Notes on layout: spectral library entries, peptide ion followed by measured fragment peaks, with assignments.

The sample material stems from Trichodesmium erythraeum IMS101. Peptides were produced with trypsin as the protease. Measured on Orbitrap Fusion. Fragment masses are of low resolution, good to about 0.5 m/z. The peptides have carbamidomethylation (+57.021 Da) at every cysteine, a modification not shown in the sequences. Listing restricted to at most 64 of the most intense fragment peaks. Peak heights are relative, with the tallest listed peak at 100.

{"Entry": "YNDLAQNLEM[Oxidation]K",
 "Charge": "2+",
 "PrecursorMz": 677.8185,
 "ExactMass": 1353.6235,
 "peaks": [[129.1, 29, "y1-H2O"], [130.2, 28], [136.0, 100], [147.1, 18, "y1"], [171.1, 22], [175.1, 21], [217.1, 26], [228.1, 16], [230.1, 23], [233.1, 67], [261.1, 16, "b2-NH3"], [278.1, 30, "b2"], [294.1, 29, "y2"], [314.1, 22], [326.2, 22], [341.2, 17], [343.1, 29], [359.1, 22], [376.1, 25, "b3-NH3"], [393.1, 69, "b3"], [394.1, 17, "b3 13C"], [401.1, 15], [405.2, 18, "y3-H2O"], [414.1, 15], [420.4, 17], [423.1, 20, "y3"], [427.2, 20], [443.2, 21], [452.2, 14], [461.1, 27], [468.1, 15], [472.3, 16], [478.2, 15, "a4"], [526.0, 17], [536.3, 14, "y4"], [540.2, 20], [542.1, 15], [578.0, 15], [586.3, 18], [594.9, 18], [595.3, 23], [596.3, 37, "y10 2+"], [610.2, 17], [614.1, 16], [619.2, 21], [650.3, 27, "y5"], [688.3, 30, "b6-NH3"], [709.3, 15], [760.3, 17, "y6-H2O"], [761.3, 19, "y6-NH3"], [785.4, 22], [786.3, 28], [807.4, 39], [808.3, 34], [809.3, 15], [832.5, 15], [849.4, 68, "y7"], [861.6, 16], [922.4, 17], [962.4, 14, "y8"], [1013.4, 33], [1062.4, 16], [1063.5, 14], [1077.5, 26, "y9"]]}
Confidence in the match: 99%

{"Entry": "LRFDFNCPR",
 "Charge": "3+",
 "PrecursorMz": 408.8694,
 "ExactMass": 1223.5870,
 "peaks": [[128.8, 7], [130.2, 9], [133.0, 7], [137.0, 7], [137.6, 8], [142.6, 10], [174.8, 10], [175.1, 40, "y1"], [176.1, 11], [187.2, 12], [201.1, 10], [217.1, 11], [226.1, 13], [229.0, 26], [230.1, 8], [253.2, 23, "b2-NH3"], [254.1, 13], [255.1, 25, "y2-NH3"], [256.0, 10], [259.1, 8], [269.1, 16], [270.1, 12], [270.9, 40], [271.2, 11], [272.2, 67, "y2"], [273.2, 10], [287.1, 17], [288.0, 8], [326.2, 15], [327.1, 8], [330.2, 8], [332.1, 10], [339.2, 7], [348.7, 7], [353.1, 14], [355.1, 15], [373.2, 7], [378.1, 9], [390.8, 10], [391.2, 14], [400.2, 12], [411.0, 7], [415.1, 8, "y3-NH3"], [419.2, 22], [432.2, 24, "y3"], [434.2, 11], [444.2, 8], [447.3, 8], [460.2, 27], [472.2, 8], [503.2, 28], [504.2, 8], [529.2, 41, "y4-NH3"], [530.1, 21], [532.3, 100, "b4"], [533.3, 49], [546.2, 21, "y4"], [547.1, 10, "y4 13C"], [548.3, 11], [557.2, 9], [677.2, 12], [679.3, 7, "b5"], [793.4, 7, "b6"], [794.3, 11]]}
Confidence in the match: 99%